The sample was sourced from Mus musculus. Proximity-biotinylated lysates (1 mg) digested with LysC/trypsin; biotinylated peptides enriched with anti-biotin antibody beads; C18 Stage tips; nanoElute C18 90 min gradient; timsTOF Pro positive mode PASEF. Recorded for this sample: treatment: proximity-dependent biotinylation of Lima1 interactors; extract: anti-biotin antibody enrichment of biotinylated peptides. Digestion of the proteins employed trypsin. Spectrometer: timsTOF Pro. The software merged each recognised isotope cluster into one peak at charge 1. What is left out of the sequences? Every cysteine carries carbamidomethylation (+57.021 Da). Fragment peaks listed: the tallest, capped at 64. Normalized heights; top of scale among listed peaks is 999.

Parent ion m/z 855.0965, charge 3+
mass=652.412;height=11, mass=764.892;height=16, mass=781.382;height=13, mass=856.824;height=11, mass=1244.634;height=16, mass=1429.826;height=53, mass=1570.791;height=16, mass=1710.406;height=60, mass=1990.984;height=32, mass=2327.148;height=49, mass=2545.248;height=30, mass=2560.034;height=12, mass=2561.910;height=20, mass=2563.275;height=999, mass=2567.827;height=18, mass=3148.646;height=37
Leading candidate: HVVGYGHLGDGNLHLNVTAEAFSR
Assignment confidence: uncertain
Measured neutral mass: 2562.268 Da
Peak annotations:
764.892 y14++
781.382 y7
1244.634 y11
1990.984 y19-NH3
2327.148 y22
2563.275 precursor